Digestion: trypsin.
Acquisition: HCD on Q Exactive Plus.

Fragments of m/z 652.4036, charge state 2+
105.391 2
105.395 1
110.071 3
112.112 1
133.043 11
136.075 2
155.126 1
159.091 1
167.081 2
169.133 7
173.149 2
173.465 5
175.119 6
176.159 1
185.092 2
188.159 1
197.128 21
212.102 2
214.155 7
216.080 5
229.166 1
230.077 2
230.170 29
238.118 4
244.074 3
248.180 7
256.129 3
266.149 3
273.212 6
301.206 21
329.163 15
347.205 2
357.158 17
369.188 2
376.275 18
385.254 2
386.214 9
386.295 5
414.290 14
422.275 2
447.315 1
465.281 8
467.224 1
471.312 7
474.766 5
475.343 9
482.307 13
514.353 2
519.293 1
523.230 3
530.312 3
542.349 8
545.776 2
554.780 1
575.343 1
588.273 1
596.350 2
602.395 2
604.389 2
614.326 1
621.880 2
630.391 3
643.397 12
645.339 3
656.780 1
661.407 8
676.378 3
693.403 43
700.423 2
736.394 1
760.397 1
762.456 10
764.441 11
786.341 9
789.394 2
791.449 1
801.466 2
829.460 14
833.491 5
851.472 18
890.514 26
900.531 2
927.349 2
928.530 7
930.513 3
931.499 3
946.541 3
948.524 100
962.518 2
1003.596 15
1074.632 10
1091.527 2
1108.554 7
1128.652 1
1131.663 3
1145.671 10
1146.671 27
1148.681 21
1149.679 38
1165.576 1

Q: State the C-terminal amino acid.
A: That is lysine (K).

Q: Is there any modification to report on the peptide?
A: Yes. Present: a TMT 6/10/11-plex tag on the N-terminus and a TMT 6/10/11-plex tag on K9.

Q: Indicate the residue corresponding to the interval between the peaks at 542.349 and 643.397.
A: The match is threonine (T): gap 101.048, residue mass 101.048.

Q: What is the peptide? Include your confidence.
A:
- (tmt)-AIGATGEVK(tmt) (confidence 99%)

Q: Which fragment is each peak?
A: y1 +K(tmt) = 376.275, y2 +V = 475.343, y3 +E = 604.389, y4 +G = 661.407, y5 +T = 762.456, y6 +A = 833.491, y7 +G = 890.514, y8 +I = 1003.596, b1 +(tmt)-A = 301.206, b2 +I = 414.290, b3 +G = 471.312, b4 +A = 542.349, b5 +T = 643.397, b6 +G = 700.423, b7 +E = 829.460, b8 +V = 928.530, a1 = 273.212, a2 = 386.295, a4 = 514.353, a7 = 801.466, a8 = 900.531, tag ion = 230.170

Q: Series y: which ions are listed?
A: y1, y2, y3, y4, y5, y6, y7 and y8.

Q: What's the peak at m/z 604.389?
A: The signal at m/z 604.389 is annotated y3: the last 3 residues (EVK), charge 1+.

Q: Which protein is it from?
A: Zinc finger domain-containing protein (CTHT_0035280, G0S6R0, Chaetomium thermophilum), residues 126 to 134.